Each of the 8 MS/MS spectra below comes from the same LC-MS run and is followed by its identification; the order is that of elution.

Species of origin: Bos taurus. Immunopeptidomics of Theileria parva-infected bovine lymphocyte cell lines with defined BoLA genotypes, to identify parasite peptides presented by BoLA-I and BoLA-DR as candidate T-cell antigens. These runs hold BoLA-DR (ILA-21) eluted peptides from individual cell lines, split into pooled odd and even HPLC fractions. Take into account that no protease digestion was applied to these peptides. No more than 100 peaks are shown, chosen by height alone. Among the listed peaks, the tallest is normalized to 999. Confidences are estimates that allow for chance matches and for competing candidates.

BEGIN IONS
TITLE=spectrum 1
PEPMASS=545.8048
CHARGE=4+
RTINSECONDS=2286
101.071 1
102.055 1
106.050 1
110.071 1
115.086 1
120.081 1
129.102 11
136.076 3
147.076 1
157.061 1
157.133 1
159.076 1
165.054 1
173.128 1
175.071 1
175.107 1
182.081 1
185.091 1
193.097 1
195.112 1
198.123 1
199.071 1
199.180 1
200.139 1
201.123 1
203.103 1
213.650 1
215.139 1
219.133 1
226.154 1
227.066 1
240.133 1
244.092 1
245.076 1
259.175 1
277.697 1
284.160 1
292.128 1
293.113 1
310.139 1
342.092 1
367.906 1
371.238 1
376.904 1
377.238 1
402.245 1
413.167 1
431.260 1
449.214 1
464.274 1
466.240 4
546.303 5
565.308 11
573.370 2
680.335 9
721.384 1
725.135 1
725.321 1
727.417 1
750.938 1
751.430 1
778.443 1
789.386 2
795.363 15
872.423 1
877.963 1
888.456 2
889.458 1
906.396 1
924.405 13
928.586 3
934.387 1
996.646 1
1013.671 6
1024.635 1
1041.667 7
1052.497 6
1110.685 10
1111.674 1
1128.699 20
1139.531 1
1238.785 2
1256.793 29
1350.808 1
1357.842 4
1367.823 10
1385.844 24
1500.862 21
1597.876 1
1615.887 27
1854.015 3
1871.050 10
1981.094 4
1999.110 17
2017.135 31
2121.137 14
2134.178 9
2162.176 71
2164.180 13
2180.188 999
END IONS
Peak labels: y1 +Y at 182.081, y2 +Q at 310.139, y3 +R at 466.240, y4 +V at 565.308, y5 +D at 680.335, y6 +D at 795.363, y7 +E at 924.405, y8 +K at 1052.497, y9 +S at 1139.531, y14(2+) at 877.963, b3(2+) +RIR at 213.650, b4(2+) +K at 277.697, b7 +LFN at 928.586, b8 +L at 1041.667, b9 +S at 1128.699, b9(3+) at 376.904, b10 +K at 1256.793, b11 +E at 1385.844, b12 +D at 1500.862, b12(2+) at 750.938, b13 +D at 1615.887, b15 +VR at 1871.050, b16 +Q at 1999.110, y2-H2O at 292.128, y2-NH3 at 293.113, y3-NH3 at 449.214, y7-H2O at 906.396, b8-NH3 at 1024.635, b9-H2O at 1110.685, b9-NH3 at 1111.674, b10-H2O at 1238.785, b11-H2O at 1367.823, b13-H2O at 1597.876, b15-NH3 at 1854.015, b16-H2O at 1981.094, a8 at 1013.671, a11 at 1357.842, prec at 2180.188, Imm-Q at 101.071, Imm-E at 102.055, Imm-F at 120.081, Imm-Y at 136.076
ID: RIRKLFNLSKEDDVRQY (0.90)
Intensity explained: 88%
Neutral mass: 2179.190 Da

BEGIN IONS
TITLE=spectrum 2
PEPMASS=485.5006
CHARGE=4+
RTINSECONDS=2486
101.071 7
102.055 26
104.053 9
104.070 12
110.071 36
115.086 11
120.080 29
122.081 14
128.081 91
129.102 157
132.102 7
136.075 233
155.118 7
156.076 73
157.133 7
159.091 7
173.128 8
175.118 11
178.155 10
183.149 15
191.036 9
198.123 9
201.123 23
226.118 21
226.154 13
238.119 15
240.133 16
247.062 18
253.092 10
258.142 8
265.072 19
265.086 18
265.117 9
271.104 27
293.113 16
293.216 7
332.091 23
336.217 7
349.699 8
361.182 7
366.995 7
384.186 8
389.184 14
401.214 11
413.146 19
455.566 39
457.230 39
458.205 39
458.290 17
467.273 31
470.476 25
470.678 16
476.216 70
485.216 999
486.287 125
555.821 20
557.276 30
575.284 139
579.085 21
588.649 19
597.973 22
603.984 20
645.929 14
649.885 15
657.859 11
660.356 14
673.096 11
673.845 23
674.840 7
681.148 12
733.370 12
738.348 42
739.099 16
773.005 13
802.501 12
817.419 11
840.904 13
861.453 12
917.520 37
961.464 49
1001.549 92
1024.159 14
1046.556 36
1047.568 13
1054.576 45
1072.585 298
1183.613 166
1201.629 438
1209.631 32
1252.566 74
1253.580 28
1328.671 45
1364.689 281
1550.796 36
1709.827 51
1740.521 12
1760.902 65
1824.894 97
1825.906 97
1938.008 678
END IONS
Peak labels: y1 +H at 156.076, y2 +D at 271.104, y3 +I at 384.186, y8 at 1001.549, y9 +A at 1072.585, y10 +E at 1201.629, y10(3+) at 401.214, y11 +Y at 1364.689, y11(3+) at 455.566, y13 +SV at 1550.796, b2 +KE at 258.142, b3 +M at 389.184, b4 +S at 476.216, b5 +V at 575.284, b6 +Y at 738.348, y2-H2O at 253.092, y9-H2O at 1054.576, y10-H2O at 1183.613, y11-H2O(2+) at 673.845, b2-H2O at 240.133, b4-H2O at 458.205, b5-H2O at 557.276, int YE-CO at 265.117, int YE at 293.113, Imm-E at 102.055, Imm-M at 104.053, Imm-H at 110.071, Imm-Y at 136.075
ID: KEMSVYEAYRKGLIDH (0.99)
Intensity explained: 39%
Neutral mass: 1937.973 Da

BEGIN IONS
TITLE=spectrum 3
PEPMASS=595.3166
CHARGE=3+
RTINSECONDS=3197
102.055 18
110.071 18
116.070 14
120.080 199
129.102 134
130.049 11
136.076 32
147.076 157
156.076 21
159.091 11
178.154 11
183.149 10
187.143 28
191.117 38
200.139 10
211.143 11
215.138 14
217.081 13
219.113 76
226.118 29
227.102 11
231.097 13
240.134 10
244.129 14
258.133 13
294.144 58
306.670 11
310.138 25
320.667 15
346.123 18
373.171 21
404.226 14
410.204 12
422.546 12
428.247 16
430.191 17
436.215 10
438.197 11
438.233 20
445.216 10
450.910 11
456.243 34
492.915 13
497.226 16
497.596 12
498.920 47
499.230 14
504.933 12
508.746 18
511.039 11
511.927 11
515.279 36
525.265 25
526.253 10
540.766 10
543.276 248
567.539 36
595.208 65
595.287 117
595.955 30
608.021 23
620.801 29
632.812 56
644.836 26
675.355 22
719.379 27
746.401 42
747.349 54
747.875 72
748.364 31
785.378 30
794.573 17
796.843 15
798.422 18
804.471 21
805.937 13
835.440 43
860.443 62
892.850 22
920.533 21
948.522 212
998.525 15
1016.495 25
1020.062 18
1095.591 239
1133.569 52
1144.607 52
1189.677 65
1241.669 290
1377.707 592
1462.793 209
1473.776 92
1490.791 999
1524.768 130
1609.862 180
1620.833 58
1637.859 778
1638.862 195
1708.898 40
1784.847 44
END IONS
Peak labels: y2 +AG at 147.076, y3 +F at 294.144, y7 at 804.471, y10 +PDQ at 1144.607, y11 +P at 1241.669, b2 +DK at 244.129, b3 +E at 373.171, b4 +G at 430.191, b5 +I at 543.276, b6(2+) +P at 320.667, b11(2+) at 632.812, b12 +L at 1377.707, b13 +I at 1490.791, b14 +F at 1637.859, b15 +A at 1708.898, y9-H2O(2+) at 515.279, b2-H2O at 226.118, b2-NH3 at 227.102, b5-H2O at 525.265, b5-NH3 at 526.253, b13-NH3 at 1473.776, b14-NH3 at 1620.833, a13 at 1462.793, a14 at 1609.862, int IP-CO at 183.149, int FA-CO at 191.117, int IP at 211.143, int FA at 219.113, int PPD at 310.138, int KEGI at 428.247, int PPDQ at 438.197, Imm-E at 102.055, Imm-F at 120.080, b14 M+1 at 1638.862
ID: DKEGIPPDQQRLIFAG (0.99)
Intensity explained: 67%
Neutral mass: 1782.928 Da

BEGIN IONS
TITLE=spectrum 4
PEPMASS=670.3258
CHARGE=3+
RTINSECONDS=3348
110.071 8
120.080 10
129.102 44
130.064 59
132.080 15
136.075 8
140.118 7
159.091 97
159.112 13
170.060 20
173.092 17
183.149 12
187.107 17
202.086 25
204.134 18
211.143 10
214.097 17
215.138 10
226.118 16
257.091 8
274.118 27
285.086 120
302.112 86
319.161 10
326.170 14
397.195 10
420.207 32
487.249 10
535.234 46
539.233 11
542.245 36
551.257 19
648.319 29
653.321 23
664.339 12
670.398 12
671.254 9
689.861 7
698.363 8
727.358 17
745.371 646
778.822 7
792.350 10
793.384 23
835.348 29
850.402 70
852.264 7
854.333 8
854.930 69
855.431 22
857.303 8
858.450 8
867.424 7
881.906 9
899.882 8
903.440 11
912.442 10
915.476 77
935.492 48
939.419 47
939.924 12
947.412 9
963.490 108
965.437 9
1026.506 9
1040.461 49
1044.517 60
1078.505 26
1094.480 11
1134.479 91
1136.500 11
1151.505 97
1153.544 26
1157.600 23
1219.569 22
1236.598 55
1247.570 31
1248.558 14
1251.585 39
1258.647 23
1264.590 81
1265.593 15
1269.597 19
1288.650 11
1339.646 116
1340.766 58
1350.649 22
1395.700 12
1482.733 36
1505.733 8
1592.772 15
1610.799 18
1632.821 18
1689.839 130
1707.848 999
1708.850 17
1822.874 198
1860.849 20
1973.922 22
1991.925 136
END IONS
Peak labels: y2 +KG at 204.134, y3 +D at 319.161, y4 +T at 420.207, y5 +D at 535.234, y6 +L at 648.319, y7 +P at 745.371, y8 +L at 858.450, y9 +G at 915.476, y10 +E at 1044.517, y11 +L at 1157.600, y12 +T at 1258.647, y13 +H at 1395.700, y13(2+) at 698.363, y14 +S at 1482.733, y15 +Q at 1610.799, y16 +P at 1707.848, y17 +D at 1822.874, b2 +WD at 302.112, b8 at 965.437, b9 +E at 1094.480, b10 +G at 1151.505, b11 +L at 1264.590, y2-NH3 at 187.107, y7-H2O at 727.358, y10-H2O at 1026.506, y15-H2O at 1592.772, y16-H2O at 1689.839, b9-NH3(2+) at 539.233, b10-NH3 at 1134.479, b11-NH3 at 1247.570, a2 at 274.118, a11 at 1236.598, int LP-CO at 183.149, int LP at 211.143, int TL at 215.138, int PQ at 226.118, int PLD at 326.170, int PLDTD at 542.245, int PQSHT at 551.257, int PQSHTL at 664.339, Imm-H at 110.071, Imm-W at 159.091, b11 M+1 at 1265.593, y16 M+1 at 1708.850
ID: WDPQSHTLEGLPLDTDKG (0.99)
Intensity explained: 67%
Neutral mass: 2007.956 Da

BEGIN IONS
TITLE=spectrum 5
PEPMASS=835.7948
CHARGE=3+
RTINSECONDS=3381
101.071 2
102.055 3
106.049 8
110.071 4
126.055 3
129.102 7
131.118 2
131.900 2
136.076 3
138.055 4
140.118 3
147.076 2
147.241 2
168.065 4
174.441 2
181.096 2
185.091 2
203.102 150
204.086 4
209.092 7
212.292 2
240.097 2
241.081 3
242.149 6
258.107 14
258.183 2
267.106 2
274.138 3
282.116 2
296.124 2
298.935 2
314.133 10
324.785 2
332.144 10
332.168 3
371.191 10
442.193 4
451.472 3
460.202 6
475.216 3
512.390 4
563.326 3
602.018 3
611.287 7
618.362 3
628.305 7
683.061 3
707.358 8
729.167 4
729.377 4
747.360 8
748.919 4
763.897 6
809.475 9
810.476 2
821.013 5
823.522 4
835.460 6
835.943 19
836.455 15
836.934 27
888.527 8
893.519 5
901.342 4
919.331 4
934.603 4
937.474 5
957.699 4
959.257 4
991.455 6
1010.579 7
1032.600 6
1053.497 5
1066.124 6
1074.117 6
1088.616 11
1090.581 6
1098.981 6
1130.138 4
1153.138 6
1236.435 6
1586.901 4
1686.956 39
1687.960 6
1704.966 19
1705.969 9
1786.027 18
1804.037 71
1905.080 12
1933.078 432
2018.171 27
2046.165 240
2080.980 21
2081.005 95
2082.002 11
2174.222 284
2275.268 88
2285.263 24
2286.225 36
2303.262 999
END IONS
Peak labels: y1 +S at 106.049, y2 +P at 203.102, y3 +E at 332.144, y4 +Q at 460.202, b5 at 628.305, b10(2+) at 618.362, b14(2+) at 809.475, b15 +S at 1704.966, b16 +V at 1804.037, b17 +E at 1933.078, b18 +I at 2046.165, b19 +Q at 2174.222, b20 +E at 2303.262, y2-H2O at 185.091, y3-H2O at 314.133, y4-H2O at 442.193, b15-H2O at 1686.956, b16-H2O at 1786.027, b16-H2O(2+) at 893.519, b20-H2O at 2285.263, b20-NH3 at 2286.225, a1 at 102.055, a17 at 1905.080, a18 at 2018.171, a20 at 2275.268, int QE-H2O at 240.097, int IQ at 242.149, int QE at 258.107, int EIQ at 371.191, Imm-Q at 101.071, b15-H2O M+1 at 1687.960, b15 M+1 at 1705.969
ID: ENIRDKLRPIPITASVEIQEPS (0.90)
Intensity explained: 85%
Neutral mass: 2504.363 Da

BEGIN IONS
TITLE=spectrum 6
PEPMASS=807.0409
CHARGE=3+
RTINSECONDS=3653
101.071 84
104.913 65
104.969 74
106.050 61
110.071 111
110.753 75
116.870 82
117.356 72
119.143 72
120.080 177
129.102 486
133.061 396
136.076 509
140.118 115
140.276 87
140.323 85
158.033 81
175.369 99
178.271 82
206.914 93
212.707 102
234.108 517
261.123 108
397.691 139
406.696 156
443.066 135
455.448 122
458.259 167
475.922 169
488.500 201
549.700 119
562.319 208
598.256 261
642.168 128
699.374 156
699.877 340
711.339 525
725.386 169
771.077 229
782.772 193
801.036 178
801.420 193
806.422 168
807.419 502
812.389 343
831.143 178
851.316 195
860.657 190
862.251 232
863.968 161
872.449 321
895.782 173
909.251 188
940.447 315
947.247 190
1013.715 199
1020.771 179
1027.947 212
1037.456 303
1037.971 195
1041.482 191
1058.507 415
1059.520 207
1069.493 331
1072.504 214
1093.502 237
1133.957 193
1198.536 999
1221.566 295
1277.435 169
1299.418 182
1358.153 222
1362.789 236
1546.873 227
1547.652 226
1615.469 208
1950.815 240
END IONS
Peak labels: y1 +N at 133.061, y2 +T at 234.108, y5 +KSL at 562.319, y6 +Y at 725.386, y7 +F at 872.449, y9 +GE at 1058.507, y10 +Y at 1221.566, b5 at 598.256, b6 +I at 711.339, b7 +T at 812.389, b7(2+) at 406.696, b8 +Q at 940.447, b9 +E at 1069.493, b10 +E at 1198.536, b13 +YGE at 1547.652, b18(2+) at 1093.502, y9-NH3 at 1041.482, b7-H2O(2+) at 397.691, b17-H2O(2+) at 1027.947, prec-H2O(3+) at 801.036, Imm-Q at 101.071, Imm-F at 120.080, Imm-Y at 136.076
ID: RNPDDITQEEYGEFYKSLTN (0.99)
Intensity explained: 44%
Neutral mass: 2418.101 Da

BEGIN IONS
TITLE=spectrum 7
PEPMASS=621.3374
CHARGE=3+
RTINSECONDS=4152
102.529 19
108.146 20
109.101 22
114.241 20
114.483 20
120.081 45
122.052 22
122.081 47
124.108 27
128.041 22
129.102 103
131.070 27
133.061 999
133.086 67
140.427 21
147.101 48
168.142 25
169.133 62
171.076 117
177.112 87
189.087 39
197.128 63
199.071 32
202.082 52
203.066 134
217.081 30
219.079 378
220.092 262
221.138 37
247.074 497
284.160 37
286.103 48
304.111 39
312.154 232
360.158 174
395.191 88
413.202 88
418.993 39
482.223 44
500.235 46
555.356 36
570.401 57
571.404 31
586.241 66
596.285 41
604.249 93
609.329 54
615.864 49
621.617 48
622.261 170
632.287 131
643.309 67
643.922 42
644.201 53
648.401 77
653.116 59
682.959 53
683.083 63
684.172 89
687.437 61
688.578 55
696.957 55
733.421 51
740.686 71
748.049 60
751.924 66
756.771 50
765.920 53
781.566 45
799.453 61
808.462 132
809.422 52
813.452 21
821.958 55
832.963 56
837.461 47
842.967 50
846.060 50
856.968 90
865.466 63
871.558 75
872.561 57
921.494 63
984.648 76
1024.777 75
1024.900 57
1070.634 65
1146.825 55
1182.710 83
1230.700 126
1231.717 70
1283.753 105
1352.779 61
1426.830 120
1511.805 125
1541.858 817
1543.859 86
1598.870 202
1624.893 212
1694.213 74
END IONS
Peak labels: y1 +N at 133.061, y2 +S at 220.092, y6 at 632.287, y14(2+) at 751.924, y15(2+) +I at 808.462, b2 +DM at 247.074, b3 +I at 360.158, b11 at 1230.700, b11(2+) at 615.864, b13 +PV at 1426.830, b14 +D at 1541.858, b15(2+) +T at 821.958, b16(2+) +S at 865.466, y2-H2O at 202.082, y2-NH3 at 203.066, y3-NH3 at 304.111, y15-H2O(2+) at 799.453, b6-H2O at 643.309, b15-H2O at 1624.893, a2 at 219.079, int PV-CO at 169.133, int ST-H2O at 171.076, int ST at 189.087, int PV at 197.128, int DT-H2O at 199.071, int DT at 217.081, int PVD at 312.154, int PVDT at 413.202, int PVDTS at 500.235
ID: DMISTLKKISIPVDTSN (0.90)
Intensity explained: 55%
Neutral mass: 1860.990 Da

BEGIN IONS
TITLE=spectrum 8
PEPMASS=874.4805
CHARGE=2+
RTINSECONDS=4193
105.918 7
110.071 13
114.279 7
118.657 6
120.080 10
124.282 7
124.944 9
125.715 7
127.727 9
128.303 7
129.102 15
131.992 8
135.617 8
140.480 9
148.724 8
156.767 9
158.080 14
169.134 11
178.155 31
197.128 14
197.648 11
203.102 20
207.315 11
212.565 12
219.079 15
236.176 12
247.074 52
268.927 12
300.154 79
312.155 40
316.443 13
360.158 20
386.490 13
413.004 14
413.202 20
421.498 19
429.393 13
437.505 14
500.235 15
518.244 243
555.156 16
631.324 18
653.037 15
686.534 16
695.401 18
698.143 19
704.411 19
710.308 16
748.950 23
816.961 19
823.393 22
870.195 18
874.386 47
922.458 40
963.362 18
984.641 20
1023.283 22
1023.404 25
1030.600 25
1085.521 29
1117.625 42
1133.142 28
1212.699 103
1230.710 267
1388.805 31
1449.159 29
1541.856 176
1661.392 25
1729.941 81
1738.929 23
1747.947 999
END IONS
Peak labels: y5 at 518.244, y6 +I at 631.324, y13 at 1388.805, y15(2+) +MI at 816.961, b2 +DM at 247.074, b3 +I at 360.158, b9 at 1030.600, b10 +S at 1117.625, b11 +I at 1230.710, b14 +PVD at 1541.856, y5-H2O at 500.235, b11-H2O at 1212.699, a2 at 219.079, prec at 1747.947, int PVD at 312.155, int PVDT at 413.202
ID: DMISTLKKISIPVDTS (0.90)
Intensity explained: 67%
Neutral mass: 1746.946 Da
Probable co-eluting peptide: DDGDNFYVIDRGTFD [z=2] - y6 at 710.308, y7 at 823.393, y8 at 922.458, y9 at 1085.521